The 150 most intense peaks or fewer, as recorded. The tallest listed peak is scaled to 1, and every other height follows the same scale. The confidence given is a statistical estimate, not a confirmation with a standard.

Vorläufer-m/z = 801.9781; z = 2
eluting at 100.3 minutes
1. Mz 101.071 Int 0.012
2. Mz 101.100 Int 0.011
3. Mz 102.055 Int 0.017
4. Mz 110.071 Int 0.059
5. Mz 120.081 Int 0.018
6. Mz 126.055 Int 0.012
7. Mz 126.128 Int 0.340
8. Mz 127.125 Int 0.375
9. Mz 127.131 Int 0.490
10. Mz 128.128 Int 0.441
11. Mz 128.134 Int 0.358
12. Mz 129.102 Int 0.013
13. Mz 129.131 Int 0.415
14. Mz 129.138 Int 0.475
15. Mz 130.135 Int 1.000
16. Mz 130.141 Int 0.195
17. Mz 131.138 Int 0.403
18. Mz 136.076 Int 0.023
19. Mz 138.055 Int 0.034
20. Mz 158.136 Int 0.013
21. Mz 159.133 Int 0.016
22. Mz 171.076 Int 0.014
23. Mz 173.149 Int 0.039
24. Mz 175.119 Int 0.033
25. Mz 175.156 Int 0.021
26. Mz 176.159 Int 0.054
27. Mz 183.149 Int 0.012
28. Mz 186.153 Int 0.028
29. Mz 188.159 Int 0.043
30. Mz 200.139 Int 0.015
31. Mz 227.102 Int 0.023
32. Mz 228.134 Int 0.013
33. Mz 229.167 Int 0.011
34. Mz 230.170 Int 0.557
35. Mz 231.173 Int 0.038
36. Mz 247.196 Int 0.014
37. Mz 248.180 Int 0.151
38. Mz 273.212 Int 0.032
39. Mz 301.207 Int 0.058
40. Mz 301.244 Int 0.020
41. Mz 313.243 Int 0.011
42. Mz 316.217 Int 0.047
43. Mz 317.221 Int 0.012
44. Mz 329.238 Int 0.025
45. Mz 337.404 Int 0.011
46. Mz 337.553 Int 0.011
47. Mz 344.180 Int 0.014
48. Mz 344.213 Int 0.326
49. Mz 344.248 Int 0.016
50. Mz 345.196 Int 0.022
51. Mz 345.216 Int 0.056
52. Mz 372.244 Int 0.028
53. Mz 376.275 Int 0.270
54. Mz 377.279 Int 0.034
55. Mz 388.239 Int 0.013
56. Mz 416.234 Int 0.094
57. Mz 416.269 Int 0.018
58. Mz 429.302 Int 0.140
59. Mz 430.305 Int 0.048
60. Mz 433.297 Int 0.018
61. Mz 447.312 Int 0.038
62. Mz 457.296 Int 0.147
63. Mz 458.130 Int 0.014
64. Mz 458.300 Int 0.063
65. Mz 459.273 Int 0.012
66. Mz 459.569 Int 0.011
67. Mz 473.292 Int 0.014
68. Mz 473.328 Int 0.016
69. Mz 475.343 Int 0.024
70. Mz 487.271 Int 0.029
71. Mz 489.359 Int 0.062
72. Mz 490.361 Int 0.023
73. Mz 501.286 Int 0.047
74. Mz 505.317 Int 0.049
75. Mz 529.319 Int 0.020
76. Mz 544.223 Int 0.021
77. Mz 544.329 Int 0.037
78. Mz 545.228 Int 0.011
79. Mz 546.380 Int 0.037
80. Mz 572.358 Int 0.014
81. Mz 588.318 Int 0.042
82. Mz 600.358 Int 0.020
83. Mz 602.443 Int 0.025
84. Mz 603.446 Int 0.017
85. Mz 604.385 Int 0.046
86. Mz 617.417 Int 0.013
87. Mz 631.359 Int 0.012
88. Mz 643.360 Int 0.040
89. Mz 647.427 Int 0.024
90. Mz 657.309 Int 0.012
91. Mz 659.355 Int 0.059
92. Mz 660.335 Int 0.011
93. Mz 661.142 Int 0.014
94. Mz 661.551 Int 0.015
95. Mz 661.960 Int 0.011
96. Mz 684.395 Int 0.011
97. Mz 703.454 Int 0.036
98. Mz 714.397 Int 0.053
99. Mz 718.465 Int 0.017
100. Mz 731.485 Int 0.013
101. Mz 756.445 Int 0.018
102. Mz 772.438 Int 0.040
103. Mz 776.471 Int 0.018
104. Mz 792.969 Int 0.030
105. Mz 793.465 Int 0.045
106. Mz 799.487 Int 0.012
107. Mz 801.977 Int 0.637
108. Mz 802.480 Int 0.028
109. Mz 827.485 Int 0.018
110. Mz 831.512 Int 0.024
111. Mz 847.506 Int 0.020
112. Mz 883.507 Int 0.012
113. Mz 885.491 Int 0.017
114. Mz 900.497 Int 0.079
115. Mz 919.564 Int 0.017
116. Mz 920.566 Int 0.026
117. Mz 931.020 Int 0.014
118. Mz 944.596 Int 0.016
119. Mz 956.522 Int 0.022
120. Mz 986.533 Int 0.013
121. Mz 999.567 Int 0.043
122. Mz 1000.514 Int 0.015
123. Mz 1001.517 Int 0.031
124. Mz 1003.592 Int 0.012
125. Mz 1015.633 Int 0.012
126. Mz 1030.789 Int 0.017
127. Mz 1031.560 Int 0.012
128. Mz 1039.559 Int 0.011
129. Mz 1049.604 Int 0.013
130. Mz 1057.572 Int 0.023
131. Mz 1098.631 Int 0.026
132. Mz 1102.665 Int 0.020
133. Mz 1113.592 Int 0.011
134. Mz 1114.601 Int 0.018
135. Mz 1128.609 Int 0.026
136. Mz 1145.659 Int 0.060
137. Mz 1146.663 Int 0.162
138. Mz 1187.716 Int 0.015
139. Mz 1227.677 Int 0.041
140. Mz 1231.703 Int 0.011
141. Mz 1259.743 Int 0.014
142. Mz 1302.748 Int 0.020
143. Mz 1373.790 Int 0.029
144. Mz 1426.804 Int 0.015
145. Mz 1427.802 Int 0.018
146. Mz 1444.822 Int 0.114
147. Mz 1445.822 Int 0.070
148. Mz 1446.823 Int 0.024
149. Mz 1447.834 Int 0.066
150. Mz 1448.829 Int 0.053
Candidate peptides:
  (tmt)-AAESALQVVEK(tmt) | 99%
PTMs: a TMT 6/10/11-plex tag on the N-terminus and a TMT 6/10/11-plex tag on K11
Error: +1.4 ppm
Share of listed intensity explained: 67%
Bonds covered: 10 of 10
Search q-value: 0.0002
From protein: Elongin-A (Eloa, Q8CB77)
Position in protein: 2-12
Organism: Mus musculus
Marked peaks: y1 +K(tmt) = 376.28, y2 +E = 505.32, y3 +V = 604.39, y4 +V = 703.45, y5 +Q = 831.51, y6 +L = 944.60, y7 +A = 1015.63, y8 +S = 1102.67, y9 +E = 1231.70, y10 +A = 1302.75, b1 +(tmt)-A = 301.21, b2 +A = 372.24, b3 +E = 501.29, b4 +S = 588.32, b5 +A = 659.36, b6 +L = 772.44, b7 +Q = 900.50, b8 +V = 999.57, b9 +V = 1098.63, b10 +E = 1227.68, y10-17(2+) = 643.36, a1 = 273.21, a2 = 344.25, a3 = 473.29, a5 = 631.36, p-18(2+) = 792.97, p-17(2+) = 793.47, p(2+) = 801.98, Q immonium = 101.07, E immonium = 102.06, tag ion = 230.17, reporter = 126.13, reporter = 127.13, reporter = 127.13, reporter = 128.13, reporter = 128.13, reporter = 129.13, reporter = 129.14, reporter = 130.14, reporter = 130.14, reporter = 131.14, tag ion 13C = 231.17, y1 13C = 377.28, p(2+) 13C = 802.48

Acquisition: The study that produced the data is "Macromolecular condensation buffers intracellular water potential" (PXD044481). Species of origin: Mus musculus. Recorded for this sample: material: primary lung fibroblasts; tmt channels: control, hypoosmotic, hyperosmotic, low temperature, high temperature (duplicates) mixed in one run. The peptides come from proteins digested with trypsin. Acquired on Q Exactive with HCD.